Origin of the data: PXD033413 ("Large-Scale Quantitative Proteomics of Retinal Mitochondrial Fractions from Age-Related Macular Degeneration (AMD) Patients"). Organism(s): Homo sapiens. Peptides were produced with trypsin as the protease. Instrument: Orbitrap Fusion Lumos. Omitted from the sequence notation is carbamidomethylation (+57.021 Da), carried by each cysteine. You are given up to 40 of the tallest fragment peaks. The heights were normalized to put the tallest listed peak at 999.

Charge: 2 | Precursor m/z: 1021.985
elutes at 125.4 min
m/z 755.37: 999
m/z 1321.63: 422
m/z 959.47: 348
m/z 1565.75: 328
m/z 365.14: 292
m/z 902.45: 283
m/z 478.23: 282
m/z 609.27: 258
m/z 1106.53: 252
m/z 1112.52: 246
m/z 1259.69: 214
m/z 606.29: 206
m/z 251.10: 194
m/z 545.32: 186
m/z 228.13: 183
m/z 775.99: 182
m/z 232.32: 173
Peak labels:
m/z 755.37: y6+
m/z 902.45: y7+
m/z 959.47: y8+
m/z 1106.53: y9+
m/z 1321.63: y11+
m/z 1565.75: y13+
m/z 251.10: b2+
m/z 365.14: b3+
m/z 478.23: b4+
m/z 609.27: b5+
m/z 228.13: int NI
Peptide: YSNIMISQFGFPYANYK
Probability correct: 0.99
Competing matches: n/a
Chemical formula: C97H135N21O26S; Calculated mass: 2041.9608 Da; Share of listed intensity explained: 76%; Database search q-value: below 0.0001; Protein's organism: Homo sapiens; Measured neutral mass: 2041.955 Da; Order not fixed by the main ion series: Y1-S2, S7-Q8, P12-K17